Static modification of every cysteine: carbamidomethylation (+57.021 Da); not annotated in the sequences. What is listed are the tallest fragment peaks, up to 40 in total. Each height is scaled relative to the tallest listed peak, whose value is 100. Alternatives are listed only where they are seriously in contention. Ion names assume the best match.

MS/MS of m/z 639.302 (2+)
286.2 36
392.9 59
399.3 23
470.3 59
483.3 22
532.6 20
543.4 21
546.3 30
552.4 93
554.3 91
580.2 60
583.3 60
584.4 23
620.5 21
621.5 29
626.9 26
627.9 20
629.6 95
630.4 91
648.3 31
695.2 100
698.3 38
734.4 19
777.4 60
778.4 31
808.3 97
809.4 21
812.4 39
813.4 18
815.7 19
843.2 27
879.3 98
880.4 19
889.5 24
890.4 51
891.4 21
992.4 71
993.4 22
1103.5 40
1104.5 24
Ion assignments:
580.2: y5
695.2: y6
808.3: y7
879.3: y8
992.4: y9
546.3: y10^2
286.2: b3
399.3: b4
470.3: b5
583.3: b6
698.3: b7
584.4: b6 M+1
809.4: y7 M+1
880.4: y8 M+1
993.4: y9 M+1
Top hit: DAVLALDGCESK
Confidence: 90%
Not ruled out: n/a
PTMs: only the fixed ones; Elemental formula: C52H88N14O21S; Calculated monoisotopic mass: 1276.5969 Da; Matched intensity: 43%; Backbone bonds with an ion: 6 of 11; Protein: Uncharacterized protein (A0A8W8LLD9); Organism: Magallana gigas; Observed mass: 1276.589 Da; Residues whose order the peaks leave open: D1-A2, G8-K12

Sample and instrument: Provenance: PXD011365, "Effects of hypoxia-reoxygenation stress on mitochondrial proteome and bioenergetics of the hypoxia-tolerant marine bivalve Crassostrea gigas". Sample origin: Magallana gigas. The enzyme used for digestion was trypsin. Fragments were measured at unit resolution, so match them within 0.5 m/z.